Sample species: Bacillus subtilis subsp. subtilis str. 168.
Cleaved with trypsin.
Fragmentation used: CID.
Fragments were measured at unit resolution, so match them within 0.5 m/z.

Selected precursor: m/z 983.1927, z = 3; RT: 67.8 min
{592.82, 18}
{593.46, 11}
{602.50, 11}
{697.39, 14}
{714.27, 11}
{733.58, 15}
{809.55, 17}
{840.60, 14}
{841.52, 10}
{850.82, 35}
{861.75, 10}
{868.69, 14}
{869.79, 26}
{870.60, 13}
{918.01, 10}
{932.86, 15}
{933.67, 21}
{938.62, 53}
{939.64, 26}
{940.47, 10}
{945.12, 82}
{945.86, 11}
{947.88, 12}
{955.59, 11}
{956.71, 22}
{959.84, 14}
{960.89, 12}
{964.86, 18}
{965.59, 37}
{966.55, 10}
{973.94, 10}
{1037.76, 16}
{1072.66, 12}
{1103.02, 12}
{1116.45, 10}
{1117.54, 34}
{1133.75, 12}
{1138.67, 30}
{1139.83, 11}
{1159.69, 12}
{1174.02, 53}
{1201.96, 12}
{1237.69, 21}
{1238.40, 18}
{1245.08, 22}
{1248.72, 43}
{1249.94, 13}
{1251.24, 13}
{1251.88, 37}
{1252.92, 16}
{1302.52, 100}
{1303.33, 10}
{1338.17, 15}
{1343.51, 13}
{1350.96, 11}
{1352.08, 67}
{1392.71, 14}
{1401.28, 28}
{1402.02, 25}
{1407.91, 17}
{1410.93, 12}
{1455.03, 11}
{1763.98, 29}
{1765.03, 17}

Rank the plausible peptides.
{"DTSRSGSIESIDVSLTDLRTVIQEVVK": 0.99}

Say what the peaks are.
602.50 y5
850.82 y15 2+
964.86 y17 2+
1072.66 y19 2+
1245.08 y23 2+
945.12 y26 3+
933.67 b9
1133.75 b11
1248.72 b12
1763.98 b17
1117.54 b21 2+
1174.02 b22 2+
1237.69 b23 2+
1302.52 b24 2+
1352.08 b25 2+
1765.03 b17 isotope

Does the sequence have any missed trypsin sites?
Missed cleavage count: 2; located after R4 and R19.

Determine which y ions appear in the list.
y5, y15, y17, y19, y23 and y26.

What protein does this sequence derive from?
Electron transfer flavoprotein subunit alpha (etfA, P94551), residues 166 to 192.

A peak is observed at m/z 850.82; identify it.
The ion y15 2+ gives the peak at m/z 850.82; it corresponds to the last 15 residues (VSLTDLRTVIQEVVK), charge 2+.